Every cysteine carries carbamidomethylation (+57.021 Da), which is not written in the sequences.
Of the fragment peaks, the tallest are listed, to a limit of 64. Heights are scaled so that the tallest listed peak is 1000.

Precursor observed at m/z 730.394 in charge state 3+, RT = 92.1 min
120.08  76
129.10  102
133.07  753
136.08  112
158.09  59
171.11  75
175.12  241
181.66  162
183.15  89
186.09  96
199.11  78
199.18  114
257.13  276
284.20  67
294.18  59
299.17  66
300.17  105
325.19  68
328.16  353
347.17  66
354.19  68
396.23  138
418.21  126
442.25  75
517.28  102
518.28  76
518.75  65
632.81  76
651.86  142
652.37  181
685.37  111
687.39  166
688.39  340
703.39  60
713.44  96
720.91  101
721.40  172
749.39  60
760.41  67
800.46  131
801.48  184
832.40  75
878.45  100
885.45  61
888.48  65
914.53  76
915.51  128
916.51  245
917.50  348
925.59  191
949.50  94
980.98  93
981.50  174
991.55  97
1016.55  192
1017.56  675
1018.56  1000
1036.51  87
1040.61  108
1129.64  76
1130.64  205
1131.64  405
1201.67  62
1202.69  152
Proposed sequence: DRHANLGSGQIDPDLLVAAVK
Match confidence: 60%
Close rivals: none found
Precursor neutral mass: 2188.160 Da
Explained peaks: 925.59 [y9+] | 1040.61 [y10+] | 129.10 [y1-H2O+] | 1036.51 [b10+] | 632.81 [b12++] | 354.19 [b6++] | 518.75 [b10++]
Apparently also in the isolation window: AANALTDLGLVAGDR (2+, m/z 728.89): 175.12 [y1+] | 257.13 [b3+] | 328.16 [b4+] | 347.17 [y3+] | 418.21 [y4+] | 687.39 [y7+] | 1016.55 [y10+] | 1129.64 [y11+]

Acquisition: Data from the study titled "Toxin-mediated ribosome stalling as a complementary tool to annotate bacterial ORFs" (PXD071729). The sample under study is from Mycobacterium tuberculosis H37Rv. Peptides were generated by digestion with trypsin. Note that the instrument was Orbitrap Eclipse.